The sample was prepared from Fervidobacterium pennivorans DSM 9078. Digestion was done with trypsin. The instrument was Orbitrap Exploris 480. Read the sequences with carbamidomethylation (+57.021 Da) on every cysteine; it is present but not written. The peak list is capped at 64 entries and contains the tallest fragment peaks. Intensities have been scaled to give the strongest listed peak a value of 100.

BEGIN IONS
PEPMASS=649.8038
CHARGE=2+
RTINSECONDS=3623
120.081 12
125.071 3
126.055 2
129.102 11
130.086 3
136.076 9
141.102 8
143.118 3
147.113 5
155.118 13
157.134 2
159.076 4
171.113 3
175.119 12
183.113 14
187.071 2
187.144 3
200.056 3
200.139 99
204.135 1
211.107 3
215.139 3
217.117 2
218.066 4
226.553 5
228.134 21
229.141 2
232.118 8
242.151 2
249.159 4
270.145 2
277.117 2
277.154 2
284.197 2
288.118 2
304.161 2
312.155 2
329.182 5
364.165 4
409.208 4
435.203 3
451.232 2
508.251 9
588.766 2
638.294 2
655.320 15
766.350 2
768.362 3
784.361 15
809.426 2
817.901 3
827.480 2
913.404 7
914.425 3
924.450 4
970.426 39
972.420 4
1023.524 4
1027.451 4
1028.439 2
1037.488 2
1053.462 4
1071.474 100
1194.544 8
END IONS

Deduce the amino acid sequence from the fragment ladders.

Precursor neutral mass is 1297.593 Da (m/z 649.8038, charge state 2+).

y ladder, read from the C-terminal end, beginning with water plus a proton (19.018):
y1 175.119: +156.101 = R
y2 304.161: +129.042 = E
y3 451.232: +147.071 = F
y4 508.251: +57.019 = G
y5 655.320: +147.069 = F
y6 784.361: +129.041 = E
y7 913.404: +129.043 = E
y8 970.426: +57.022 = G
y9 1071.474: +101.048 = T
From the end of the y ladder to the whole peptide (MH+): 227.13 = a gap, perhaps A + R, or L/I + N, or Q + V

In the b series, reading runs from the N-terminus and begins at a proton (1.007):
b2 228.134: +227.127 = a gap, perhaps A + R, or L/I + N, or Q + V
b3 329.182: +101.048 = T

Putting the steps together: [gap 227.127]TGEEFGFER. This is not a full sequence.

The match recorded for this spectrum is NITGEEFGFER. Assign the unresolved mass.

- NI: calculated 227.127, observed 227.127
The whole peptide comes to 1297.594 Da, against 1297.593 measured.

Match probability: 99%
Identified fragments:
120.081,imm F
159.076,int TG
175.119,y(1)
187.071,int GE
187.144,int IT-CO
200.139,a(2)
211.107,b(2)-NH3
215.139,int IT
228.134,b(2)
277.117,int EF
288.118,int TGE
304.161,y(2)
312.155,b(3)-NH3
329.182,b(3)
451.232,y(3)
508.251,y(4)
638.294,y(5)-NH3
655.320,y(5)
766.350,y(6)-H2O
784.361,y(6)
913.404,y(7)
970.426,y(8)
1053.462,y(9)-H2O
1071.474,y(9)